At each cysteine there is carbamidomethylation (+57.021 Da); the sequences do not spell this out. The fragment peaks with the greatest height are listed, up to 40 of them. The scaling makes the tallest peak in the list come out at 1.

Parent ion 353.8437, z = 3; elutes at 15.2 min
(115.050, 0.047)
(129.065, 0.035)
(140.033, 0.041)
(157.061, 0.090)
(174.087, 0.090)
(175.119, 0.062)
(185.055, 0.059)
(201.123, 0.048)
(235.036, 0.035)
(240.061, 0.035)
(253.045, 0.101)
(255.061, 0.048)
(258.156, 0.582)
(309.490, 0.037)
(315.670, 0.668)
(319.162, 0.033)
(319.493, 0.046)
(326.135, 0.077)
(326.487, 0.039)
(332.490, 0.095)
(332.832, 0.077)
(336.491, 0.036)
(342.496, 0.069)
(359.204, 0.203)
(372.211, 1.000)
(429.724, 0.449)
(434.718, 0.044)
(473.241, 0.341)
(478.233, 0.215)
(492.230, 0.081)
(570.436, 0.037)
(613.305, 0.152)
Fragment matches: y(1) 175.12, y(3) 359.20, y(4)++ 258.16, y(5)++ 315.67, y(6)++ 372.21, y(7)++ 429.72, y(8)++ 473.24, y(5)-NH3 613.31, b(2)-NH3 185.06, a(2) 174.09
Call: NSDIDRPSR 99%
Elemental formula: C41H70N16O17
Precursor error: -1.1 ppm
Share of listed intensity explained: 73%
Backbone bonds with an ion: 7 of 8
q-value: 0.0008
Protein match: Uncharacterized protein (RvY_16731, A0A1D1W5U3)
Protein's organism: Ramazzottius varieornatus
Residues whose order the peaks leave open: P7-S8

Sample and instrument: Organisms in this study: Ramazzottius varieornatus and Hypsibius exemplaris. Proteolysis was carried out with trypsin. Instrument: Orbitrap Exploris 480, HCD.